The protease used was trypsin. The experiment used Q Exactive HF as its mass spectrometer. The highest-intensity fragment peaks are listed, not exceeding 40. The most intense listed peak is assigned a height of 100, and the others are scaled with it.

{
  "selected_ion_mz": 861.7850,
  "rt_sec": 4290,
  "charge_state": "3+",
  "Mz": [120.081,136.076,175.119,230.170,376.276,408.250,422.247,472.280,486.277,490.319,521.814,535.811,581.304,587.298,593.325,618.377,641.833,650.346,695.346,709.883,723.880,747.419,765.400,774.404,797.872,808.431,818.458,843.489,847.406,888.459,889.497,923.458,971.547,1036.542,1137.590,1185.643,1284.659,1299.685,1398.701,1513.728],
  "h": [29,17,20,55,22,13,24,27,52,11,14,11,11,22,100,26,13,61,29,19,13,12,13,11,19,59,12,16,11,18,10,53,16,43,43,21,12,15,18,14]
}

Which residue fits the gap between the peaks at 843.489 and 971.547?
The distance between the peaks is 128.058, which fits the residue mass of glutamine (Q), 128.059.

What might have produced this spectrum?
1. [TMT6plex]-RLSQEQVDNFTLDINTAYAR 0.99

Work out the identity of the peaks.
Imm-F 120.08
Imm-Y 136.08
y1+ 175.12
cleaved tag 230.17
b5++ 422.25
b6++ 486.28
b7++ 535.81
y5+ 581.30
b8++ 593.33
b9-NH3++ 641.83
b9++ 650.35
y6+ 695.35
b10++ 723.88
b11-H2O++ 765.40
b11++ 774.40
y7+ 808.43
b5+ 843.49
b13++ 888.46
y8+ 923.46
b6+ 971.55
y9+ 1036.54
y10+ 1137.59
b8+ 1185.64
y11+ 1284.66
b9+ 1299.69
y12+ 1398.70
y13+ 1513.73
Probably co-isolated: [TMT6plex]-NFFTRYDYEEVAAEGANK[TMT6plex], charge 3, m/z 861.43; its peaks: y1+ 376.28, y2+ 490.32, y4+ 618.38, y5+ 747.42, y6+ 818.46, y7+ 889.50